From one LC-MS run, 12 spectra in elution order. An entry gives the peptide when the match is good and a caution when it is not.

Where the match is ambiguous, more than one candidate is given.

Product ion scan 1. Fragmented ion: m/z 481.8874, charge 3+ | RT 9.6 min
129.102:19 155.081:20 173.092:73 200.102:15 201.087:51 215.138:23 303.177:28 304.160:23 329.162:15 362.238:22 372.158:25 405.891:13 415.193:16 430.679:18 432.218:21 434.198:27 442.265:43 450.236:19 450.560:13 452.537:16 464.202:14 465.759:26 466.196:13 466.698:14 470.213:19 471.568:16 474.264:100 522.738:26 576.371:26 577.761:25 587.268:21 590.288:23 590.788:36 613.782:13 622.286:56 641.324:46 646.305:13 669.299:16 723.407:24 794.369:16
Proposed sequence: AEAQIAKM[Oxidation]EEQR plus an aluminium ion in place of three protons (+23.958 Da), site not determined, 0.90
Fragment assignments:
173.092 → a(2)
201.087 → b(2)
303.177 → y(2)
415.193 → y(3)-17
430.679 → y(6)(2+)
432.218 → y(3)
434.198 → y(7)-64(2+)
466.196 → y(7)(2+)
466.698 → y(7)(2+) iso1
522.738 → y(8)(2+)
577.761 → y(9)-18(2+)
590.288 → y(10)-64(2+)
622.286 → y(10)(2+)

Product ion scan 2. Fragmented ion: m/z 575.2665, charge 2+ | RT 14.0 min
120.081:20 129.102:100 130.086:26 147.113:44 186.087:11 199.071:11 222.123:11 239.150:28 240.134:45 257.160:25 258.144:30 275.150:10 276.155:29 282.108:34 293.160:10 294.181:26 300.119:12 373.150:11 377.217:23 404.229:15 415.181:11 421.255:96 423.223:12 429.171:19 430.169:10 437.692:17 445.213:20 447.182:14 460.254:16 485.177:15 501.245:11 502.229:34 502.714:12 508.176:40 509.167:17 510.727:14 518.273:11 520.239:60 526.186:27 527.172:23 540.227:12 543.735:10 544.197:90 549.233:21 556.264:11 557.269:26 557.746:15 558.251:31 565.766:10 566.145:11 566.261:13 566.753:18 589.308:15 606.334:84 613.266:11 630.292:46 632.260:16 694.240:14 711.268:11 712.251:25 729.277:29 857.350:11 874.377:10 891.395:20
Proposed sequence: none found

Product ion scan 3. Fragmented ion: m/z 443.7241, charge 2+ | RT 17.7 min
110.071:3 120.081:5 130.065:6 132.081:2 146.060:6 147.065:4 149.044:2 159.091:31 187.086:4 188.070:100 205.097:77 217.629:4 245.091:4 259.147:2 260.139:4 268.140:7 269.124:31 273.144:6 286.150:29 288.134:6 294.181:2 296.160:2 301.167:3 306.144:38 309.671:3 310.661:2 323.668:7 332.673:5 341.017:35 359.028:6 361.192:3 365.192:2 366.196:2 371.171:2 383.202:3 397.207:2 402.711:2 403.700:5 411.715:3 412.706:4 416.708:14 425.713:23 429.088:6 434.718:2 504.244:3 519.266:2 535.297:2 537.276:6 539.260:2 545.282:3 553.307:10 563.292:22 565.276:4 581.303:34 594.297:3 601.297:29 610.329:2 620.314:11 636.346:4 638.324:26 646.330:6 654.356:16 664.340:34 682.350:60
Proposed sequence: ERPPTTW, 0.90
Fragment assignments:
159.091 → Imm-W
187.086 → y(1)-18
205.097 → y(1)
268.140 → b(2)-18
269.124 → b(2)-17
286.150 → b(2)
288.134 → y(2)-18
296.160 → internal PPT
306.144 → y(2)
332.673 → b(6)-18(2+)
365.192 → b(3)-18
383.202 → b(3)
397.207 → internal PPTT
434.718 → parent-18(2+)
504.244 → y(4)
553.307 → a(5)
563.292 → b(5)-18
581.303 → b(5)
601.297 → y(5)
654.356 → a(6)
664.340 → b(6)-18
682.350 → b(6)

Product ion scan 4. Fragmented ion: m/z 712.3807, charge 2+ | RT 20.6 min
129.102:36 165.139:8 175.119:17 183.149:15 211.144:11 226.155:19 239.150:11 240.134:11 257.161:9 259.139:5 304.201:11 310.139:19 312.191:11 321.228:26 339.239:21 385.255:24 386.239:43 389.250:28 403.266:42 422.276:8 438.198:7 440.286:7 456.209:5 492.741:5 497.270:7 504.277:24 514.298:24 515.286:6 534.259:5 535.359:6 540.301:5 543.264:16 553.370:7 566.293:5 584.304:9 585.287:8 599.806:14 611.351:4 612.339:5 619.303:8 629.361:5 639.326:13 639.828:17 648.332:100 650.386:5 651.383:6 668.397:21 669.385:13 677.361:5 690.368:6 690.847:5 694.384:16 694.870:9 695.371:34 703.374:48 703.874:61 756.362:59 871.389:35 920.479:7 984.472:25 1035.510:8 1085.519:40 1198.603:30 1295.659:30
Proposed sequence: KPLTLDHDDLTR, 0.99
Fragment assignments:
175.119 → y(1)
183.149 → internal PL-28
211.144 → internal PL
226.155 → b(2)
259.139 → y(2)-17
312.191 → internal PLT
321.228 → b(3)-18
339.239 → b(3)
389.250 → y(3)
422.276 → b(4)-18
440.286 → b(4)
492.741 → y(8)(2+)
504.277 → y(4)
534.259 → y(9)-18(2+)
535.359 → b(5)-18
540.301 → internal PLTLD
543.264 → y(9)(2+)
553.370 → b(5)
599.806 → y(10)(2+)
619.303 → y(5)
639.326 → y(11)-18(2+)
639.828 → y(11)-18(2+) iso1
648.332 → y(11)(2+)
650.386 → b(6)-18
668.397 → b(6)
677.361 → internal PLTLDH
703.374 → parent-18(2+)
703.874 → parent-18(2+) iso1
756.362 → y(6)
871.389 → y(7)
920.479 → b(8)
984.472 → y(8)
1035.510 → b(9)
1085.519 → y(9)
1198.603 → y(10)
1295.659 → y(11)

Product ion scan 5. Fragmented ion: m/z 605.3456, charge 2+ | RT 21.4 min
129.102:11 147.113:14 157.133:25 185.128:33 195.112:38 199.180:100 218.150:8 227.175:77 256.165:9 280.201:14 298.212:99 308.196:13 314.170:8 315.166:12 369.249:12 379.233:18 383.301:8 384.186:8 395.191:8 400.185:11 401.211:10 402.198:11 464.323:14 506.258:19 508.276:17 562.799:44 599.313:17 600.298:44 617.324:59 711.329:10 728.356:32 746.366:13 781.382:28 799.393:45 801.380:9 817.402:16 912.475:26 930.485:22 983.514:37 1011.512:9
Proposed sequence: no confident match

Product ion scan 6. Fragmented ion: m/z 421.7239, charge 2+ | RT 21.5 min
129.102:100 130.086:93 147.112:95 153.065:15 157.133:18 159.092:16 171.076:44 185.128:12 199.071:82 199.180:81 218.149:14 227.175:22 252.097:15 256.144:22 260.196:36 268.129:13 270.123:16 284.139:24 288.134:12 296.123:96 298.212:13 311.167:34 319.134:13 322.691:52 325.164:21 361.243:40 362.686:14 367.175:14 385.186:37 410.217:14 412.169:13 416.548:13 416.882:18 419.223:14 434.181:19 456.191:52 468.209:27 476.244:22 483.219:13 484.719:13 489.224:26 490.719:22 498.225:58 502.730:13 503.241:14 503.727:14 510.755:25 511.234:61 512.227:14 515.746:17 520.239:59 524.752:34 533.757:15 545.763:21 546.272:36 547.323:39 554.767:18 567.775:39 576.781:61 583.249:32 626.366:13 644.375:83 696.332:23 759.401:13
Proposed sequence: T[Dehydrated]DPWTLK, 0.85
Fragment assignments:
129.102 → y(1)-18
130.086 → y(1)-17
147.112 → y(1)
159.092 → Imm-W
171.076 → a(2)
199.071 → b(2)
260.196 → y(2)
268.129 → a(3)
296.123 → b(3)
322.691 → y(5)(2+)
361.243 → y(3)
367.175 → internal PWT-18
385.186 → internal PWT
547.323 → y(4)
583.249 → b(5)
626.366 → y(5)-18
644.375 → y(5)
696.332 → b(6)
759.401 → y(6)

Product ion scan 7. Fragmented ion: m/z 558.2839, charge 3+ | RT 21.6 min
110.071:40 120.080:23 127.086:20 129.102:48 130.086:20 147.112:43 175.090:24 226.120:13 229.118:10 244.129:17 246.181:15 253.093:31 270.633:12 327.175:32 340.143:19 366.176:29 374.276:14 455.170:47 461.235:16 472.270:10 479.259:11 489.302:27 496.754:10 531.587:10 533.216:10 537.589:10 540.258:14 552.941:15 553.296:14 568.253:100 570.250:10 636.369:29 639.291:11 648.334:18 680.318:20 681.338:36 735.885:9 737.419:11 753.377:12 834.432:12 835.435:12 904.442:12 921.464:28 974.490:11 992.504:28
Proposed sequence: AMHDIIASD[Dehydrated]TFDKVK, 0.65; alternatively AMHDIIAS[Dehydrated]DTFDKVK, 0.20
Fragment assignments (first sequence):
110.071 → Imm-H
120.080 → Imm-F
129.102 → y(1)-18
130.086 → y(1)-17
147.112 → y(1)
175.090 → a(2)
229.118 → internal DI
244.129 → internal DK
246.181 → y(2)
253.093 → internal HD
340.143 → b(3)
366.176 → internal HDI
374.276 → y(3)
455.170 → b(4)
461.235 → y(8)(2+)
472.270 → y(4)-17
479.259 → internal HDII
489.302 → y(4)
496.754 → y(9)(2+)
540.258 → a(5)
553.296 → y(10)(2+)
568.253 → b(5)
636.369 → y(5)
681.338 → b(6)
735.885 → y(13)(2+)
737.419 → y(6)
834.432 → y(7)
835.435 → y(7) iso1
904.442 → y(8)-17
921.464 → y(8)
974.490 → y(9)-18
992.504 → y(9)

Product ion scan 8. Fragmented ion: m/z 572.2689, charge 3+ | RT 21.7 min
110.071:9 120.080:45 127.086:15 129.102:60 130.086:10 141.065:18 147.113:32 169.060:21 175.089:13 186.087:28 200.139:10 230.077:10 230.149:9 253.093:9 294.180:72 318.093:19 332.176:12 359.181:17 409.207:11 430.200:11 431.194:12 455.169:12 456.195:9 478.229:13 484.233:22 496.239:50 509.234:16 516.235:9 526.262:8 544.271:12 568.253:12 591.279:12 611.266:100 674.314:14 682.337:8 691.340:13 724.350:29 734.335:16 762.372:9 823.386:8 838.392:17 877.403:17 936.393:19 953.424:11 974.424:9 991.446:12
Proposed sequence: ANTKEFADNLDSDFK, 0.99
Fragment assignments:
120.080 → Imm-F
129.102 → y(1)-18
130.086 → y(1)-17
147.113 → y(1)
169.060 → b(2)-17
186.087 → b(2)
230.077 → internal DN
230.149 → internal TK
294.180 → y(2)
318.093 → internal DSD
409.207 → y(3)
430.200 → b(8)-18(2+)
478.229 → y(4)-18
496.239 → y(4)
526.262 → b(5)-18
544.271 → b(5)
611.266 → y(5)
674.314 → b(6)-17
691.340 → b(6)
724.350 → y(6)
762.372 → b(7)
838.392 → y(7)
877.403 → b(8)
936.393 → y(8)-17
953.424 → y(8)
974.424 → b(9)-17
991.446 → b(9)

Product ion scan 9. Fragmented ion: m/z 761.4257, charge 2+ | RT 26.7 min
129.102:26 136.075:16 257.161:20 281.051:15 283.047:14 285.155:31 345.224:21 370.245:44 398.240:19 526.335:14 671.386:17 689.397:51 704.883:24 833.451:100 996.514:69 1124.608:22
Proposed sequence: IGGGLKYPYVEGLR, 0.90
Fragment assignments:
136.075 → Imm-Y
257.161 → a(4)
285.155 → b(4)
345.224 → y(3)
370.245 → a(5)
398.240 → b(5)
526.335 → b(6)
671.386 → b(7)-18
689.397 → b(7)
704.883 → y(13)(2+)
833.451 → y(7)
996.514 → y(8)
1124.608 → y(9)

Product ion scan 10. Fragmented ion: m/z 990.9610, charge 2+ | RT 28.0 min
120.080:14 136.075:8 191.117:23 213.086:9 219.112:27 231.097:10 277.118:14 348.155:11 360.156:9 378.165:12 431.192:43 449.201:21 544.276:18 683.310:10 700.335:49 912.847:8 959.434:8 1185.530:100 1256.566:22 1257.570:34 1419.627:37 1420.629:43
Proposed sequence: AFETIYAPEQMPGQQDR, 0.99
Fragment assignments:
120.080 → Imm-F
136.075 → Imm-Y
191.117 → a(2)
213.086 → internal ET-18
219.112 → b(2)
231.097 → internal ET
277.118 → internal FE
348.155 → b(3)
360.156 → internal FET-18
378.165 → internal FET
431.192 → b(4)-18
449.201 → b(4)
544.276 → b(5)-18
683.310 → y(6)-17
700.335 → y(6)
959.434 → y(8)
1185.530 → y(10)
1256.566 → y(11)
1257.570 → y(11) iso1
1419.627 → y(12)
1420.629 → y(12) iso1

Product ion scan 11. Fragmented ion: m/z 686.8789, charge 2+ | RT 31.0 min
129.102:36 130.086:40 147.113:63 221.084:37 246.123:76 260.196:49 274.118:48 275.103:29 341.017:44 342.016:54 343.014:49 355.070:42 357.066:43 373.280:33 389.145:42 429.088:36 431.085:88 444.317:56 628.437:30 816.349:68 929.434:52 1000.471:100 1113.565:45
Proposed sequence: QYD[Dehydrated]INEAIALLK, 0.50; alternatively QYDINE[Dehydrated]AIALLK, 0.40
Fragment assignments (first sequence):
129.102 → y(1)-18
130.086 → y(1)-17
147.113 → y(1)
260.196 → y(2)
274.118 → b(2)-18
275.103 → b(2)-17
373.280 → y(3)
389.145 → b(3)
444.317 → y(4)
628.437 → y(6)
816.349 → b(7)
929.434 → b(8)
1000.471 → b(9)
1113.565 → b(10)

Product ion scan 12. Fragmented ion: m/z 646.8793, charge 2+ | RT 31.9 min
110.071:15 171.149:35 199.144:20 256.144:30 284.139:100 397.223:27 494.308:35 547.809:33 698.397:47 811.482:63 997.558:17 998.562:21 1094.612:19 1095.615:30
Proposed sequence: VVPWIGFPLHK, 0.99
Fragment assignments:
110.071 → Imm-H
171.149 → a(2)
199.144 → b(2)
256.144 → internal PW-28
284.139 → internal PW
397.223 → internal PWI
494.308 → y(4)
547.809 → y(9)(2+)
698.397 → y(6)
811.482 → y(7)
997.558 → y(8)
998.562 → y(8) iso1
1094.612 → y(9)

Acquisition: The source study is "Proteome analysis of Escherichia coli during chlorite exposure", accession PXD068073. Biological source: Escherichia coli. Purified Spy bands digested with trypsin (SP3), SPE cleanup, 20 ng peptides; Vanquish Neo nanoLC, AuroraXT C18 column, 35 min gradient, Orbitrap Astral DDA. The digesting enzyme was trypsin. The experiment used Orbitrap Astral as its mass spectrometer.